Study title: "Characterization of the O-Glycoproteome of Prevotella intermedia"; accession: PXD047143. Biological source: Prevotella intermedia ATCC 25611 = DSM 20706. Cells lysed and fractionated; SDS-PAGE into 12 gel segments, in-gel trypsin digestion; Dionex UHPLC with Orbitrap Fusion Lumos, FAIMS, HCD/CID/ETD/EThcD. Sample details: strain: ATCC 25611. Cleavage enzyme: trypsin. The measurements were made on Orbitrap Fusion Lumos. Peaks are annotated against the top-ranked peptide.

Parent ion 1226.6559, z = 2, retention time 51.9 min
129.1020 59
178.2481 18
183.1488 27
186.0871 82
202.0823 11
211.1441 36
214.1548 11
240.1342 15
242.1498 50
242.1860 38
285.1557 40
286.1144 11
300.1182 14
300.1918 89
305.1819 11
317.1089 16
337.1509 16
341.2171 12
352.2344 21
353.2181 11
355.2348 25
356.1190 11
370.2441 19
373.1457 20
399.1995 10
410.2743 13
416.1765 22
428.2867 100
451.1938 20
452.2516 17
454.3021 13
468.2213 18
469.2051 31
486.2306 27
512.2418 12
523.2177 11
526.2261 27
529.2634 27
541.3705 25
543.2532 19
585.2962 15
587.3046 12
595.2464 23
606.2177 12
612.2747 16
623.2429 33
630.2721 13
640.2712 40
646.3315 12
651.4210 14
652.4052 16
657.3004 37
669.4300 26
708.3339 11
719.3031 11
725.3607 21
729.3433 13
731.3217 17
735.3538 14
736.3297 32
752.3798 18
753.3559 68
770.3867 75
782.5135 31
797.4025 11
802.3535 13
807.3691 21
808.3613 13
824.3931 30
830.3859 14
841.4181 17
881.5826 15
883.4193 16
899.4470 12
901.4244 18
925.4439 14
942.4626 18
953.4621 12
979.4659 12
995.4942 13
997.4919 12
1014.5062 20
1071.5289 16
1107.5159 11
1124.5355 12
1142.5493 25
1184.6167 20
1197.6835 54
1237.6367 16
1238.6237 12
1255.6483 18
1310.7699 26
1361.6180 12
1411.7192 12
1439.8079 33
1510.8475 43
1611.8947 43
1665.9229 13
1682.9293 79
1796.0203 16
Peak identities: y3 = 300.1918; y4 = 428.2867; y5 = 541.3705; y6 = 669.4300; y7 = 782.5135; y8 = 881.5826; y11 = 1197.6835; y12 = 1310.7699; y13 = 1439.8079; y14 = 1510.8475; y15 = 1611.8947; y16 = 1682.9293; y17 = 1796.0203; b2 = 186.0871; b3 = 285.1557; b5 = 486.2306; b6 = 543.2532; b7 = 657.3004; b8 = 770.3867; b9 = 841.4181; b10 = 942.4626; b12 = 1142.5493; y4-H2O = 410.2743; y6-NH3 = 652.4052; b5-H2O = 468.2213; b5-NH3 = 469.2051; b6-NH3 = 526.2261; b7-NH3 = 640.2712; b8-NH3 = 753.3559; b9-NH3 = 824.3931; b10-NH3 = 925.4439; b11-H2O = 995.4942; b12-H2O = 1124.5355; internal-PL-CO = 183.1488; internal-SN = 202.0823; internal-PL = 211.1441; internal-LQ-CO = 214.1548; internal-LQ = 242.1498; internal-LK = 242.1860; internal-NGN = 286.1144; internal-SND = 317.1089; internal-VLQ = 341.2171; internal-LQL = 355.2348; internal-QLK = 370.2441; internal-SNGN = 373.1457; internal-NGNI = 399.1995; internal-SNDV = 416.1765; internal-VLQL = 454.3021
Possible sequences:
1) ANVSNGNIATAEISNDVLQLKPLA, 0.99
Mods: none; Formula: C105H178N30O37; Calculated monoisotopic mass: 2451.2969 Da; Precursor error: +0.1 ppm; Cleavages seen: 17 of 23; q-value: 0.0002; Termini: one end was not made by the enzyme; Residues whose order the peaks leave open: A1-N2, S4-N5, S14-D16, P22-A24